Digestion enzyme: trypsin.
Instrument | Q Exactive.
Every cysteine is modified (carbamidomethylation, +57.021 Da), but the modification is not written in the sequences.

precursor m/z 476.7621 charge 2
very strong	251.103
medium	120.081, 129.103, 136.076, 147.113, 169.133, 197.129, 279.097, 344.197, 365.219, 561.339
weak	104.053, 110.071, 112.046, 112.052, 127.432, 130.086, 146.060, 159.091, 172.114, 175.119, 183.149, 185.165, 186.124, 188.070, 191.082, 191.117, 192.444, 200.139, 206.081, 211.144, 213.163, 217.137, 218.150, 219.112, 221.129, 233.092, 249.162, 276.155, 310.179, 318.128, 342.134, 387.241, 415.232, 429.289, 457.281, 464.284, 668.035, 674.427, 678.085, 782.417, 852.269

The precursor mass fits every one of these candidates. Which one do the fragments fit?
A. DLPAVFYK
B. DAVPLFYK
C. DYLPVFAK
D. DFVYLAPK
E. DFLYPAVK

Best fit: C
A count of matched b and y ions gives 2 for A, 2 for B, 7 for C, 1 for D and 1 for E.

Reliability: 99%
Peak assignments: 120.081 is imm. F, 129.103 is y1-H2O, 130.086 is y1-NH3, 136.076 is imm. Y, 147.113 is y1, 169.133 is internal PV-CO, 183.149 is internal LP-CO, 191.117 is internal FA-CO, 197.129 is internal PV, 200.139 is y2-H2O, 211.144 is internal LP, 218.150 is y2, 219.112 is internal FA, 251.103 is a2, 279.097 is b2, 344.197 is internal PVF, 365.219 is y3, 415.232 is internal PVFA, 457.281 is internal LPVF, 464.284 is y4, 561.339 is y5, 674.427 is y6